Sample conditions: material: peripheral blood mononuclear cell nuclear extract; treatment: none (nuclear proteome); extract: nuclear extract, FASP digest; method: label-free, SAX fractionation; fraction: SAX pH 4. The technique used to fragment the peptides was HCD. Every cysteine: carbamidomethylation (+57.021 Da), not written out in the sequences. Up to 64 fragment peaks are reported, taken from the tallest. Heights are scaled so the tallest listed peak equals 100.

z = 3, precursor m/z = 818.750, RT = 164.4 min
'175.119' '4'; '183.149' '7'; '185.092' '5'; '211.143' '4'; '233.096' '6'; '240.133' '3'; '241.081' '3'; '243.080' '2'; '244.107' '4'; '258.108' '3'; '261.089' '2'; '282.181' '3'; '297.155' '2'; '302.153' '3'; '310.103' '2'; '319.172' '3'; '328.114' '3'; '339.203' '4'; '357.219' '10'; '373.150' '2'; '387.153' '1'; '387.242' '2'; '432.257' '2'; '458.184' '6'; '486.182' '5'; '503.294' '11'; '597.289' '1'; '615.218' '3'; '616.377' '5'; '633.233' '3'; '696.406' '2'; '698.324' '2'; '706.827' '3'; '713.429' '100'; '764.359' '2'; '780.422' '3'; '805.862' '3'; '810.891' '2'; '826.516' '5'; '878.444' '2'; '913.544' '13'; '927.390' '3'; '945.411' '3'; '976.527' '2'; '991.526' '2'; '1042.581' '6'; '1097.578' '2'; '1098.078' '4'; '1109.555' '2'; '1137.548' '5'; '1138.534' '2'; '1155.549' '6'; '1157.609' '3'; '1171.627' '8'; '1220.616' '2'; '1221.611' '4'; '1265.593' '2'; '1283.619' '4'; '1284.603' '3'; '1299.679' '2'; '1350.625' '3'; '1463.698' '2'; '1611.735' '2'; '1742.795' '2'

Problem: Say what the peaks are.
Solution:
ion	m/z
y(1) +R	175.12
y(3) +SG	319.17
y(4) +L	432.26
y(5) +A	503.29
y(6) +I	616.38
y(7) +P	713.43
y(7)(2+)	357.22
y(8) +I	826.52
y(9) +S	913.54
y(10) +E	1042.58
y(11) +E	1171.63
y(12) +Q	1299.68
y(20)(2+)	1097.58
b(2) +EM	261.09
b(5) +GWE	633.23
b(8) +KPS	945.41
b(10) +PI	1155.55
b(11) +Q	1283.62
b(12)(2+) +E	706.83
y(7)-NH3	696.41
b(2)-H2O	243.08
b(4)-H2O	486.18
b(5)-H2O	615.22
b(10)-H2O	1137.55
b(11)-H2O	1265.59
b(14)-H2O(2+)	805.86
a(2)	233.10
int PI-CO	183.15
int PS	185.09
int PI	211.14
int GW	244.11
int QE	258.11
int PIA	282.18
int PIQ	339.20
int GWE	373.15
int QEE	387.15
int PIQEE	597.29
y(20)(2+) 13C	1098.08

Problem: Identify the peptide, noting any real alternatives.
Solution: EMGWEKPSPIQEESIPIALSGR - almost certain